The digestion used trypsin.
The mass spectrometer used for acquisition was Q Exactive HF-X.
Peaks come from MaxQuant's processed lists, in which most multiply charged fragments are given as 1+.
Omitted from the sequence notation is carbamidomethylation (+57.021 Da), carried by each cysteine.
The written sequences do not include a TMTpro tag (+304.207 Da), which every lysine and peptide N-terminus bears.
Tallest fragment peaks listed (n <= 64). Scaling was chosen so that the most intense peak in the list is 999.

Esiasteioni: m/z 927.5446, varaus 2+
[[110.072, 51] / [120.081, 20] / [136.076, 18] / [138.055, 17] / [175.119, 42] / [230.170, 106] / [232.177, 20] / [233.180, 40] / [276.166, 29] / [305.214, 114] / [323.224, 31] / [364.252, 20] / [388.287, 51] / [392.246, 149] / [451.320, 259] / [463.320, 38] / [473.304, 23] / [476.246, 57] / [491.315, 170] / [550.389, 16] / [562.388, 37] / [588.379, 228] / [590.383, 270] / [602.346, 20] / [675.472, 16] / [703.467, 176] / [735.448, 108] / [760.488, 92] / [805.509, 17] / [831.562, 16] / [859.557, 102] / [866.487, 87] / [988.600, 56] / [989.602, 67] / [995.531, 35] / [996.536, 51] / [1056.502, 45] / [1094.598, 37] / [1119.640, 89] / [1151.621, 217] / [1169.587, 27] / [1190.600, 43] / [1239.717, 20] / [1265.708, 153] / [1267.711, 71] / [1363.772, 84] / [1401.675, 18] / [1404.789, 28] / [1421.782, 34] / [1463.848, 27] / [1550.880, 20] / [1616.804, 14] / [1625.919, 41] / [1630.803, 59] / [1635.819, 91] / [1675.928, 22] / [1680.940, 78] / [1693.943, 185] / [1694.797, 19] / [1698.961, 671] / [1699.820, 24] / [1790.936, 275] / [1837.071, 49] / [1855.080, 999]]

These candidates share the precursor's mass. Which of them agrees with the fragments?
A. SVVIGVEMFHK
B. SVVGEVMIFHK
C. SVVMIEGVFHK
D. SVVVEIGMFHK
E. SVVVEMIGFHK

Candidate A, SVVIGVEMFHK. b and y ions matched to peaks: 16 for A, 8 for B, 8 for C, 10 for D and 8 for E.

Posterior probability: 99%
Assignments: 590.383: b3 | 451.320: y1 | 588.379: y2 | 1151.621: y7 | 703.467: b4 | 491.315: b2 | 392.246: b1 | 305.214: tag ion | 735.448: y3 | 859.557: b6 | 760.488: b5 | 1119.640: b8 | 866.487: y4 | 1363.772: y9 | 989.602: b7 isotope | 988.600: b7 | 110.072: H immonium | 463.320: a2 | 562.388: a3 | 1094.598: y6 | 995.531: y5 | 473.304: b2-H2O | 120.081: F immonium | 364.252: a1 | 675.472: a4 | 831.562: a6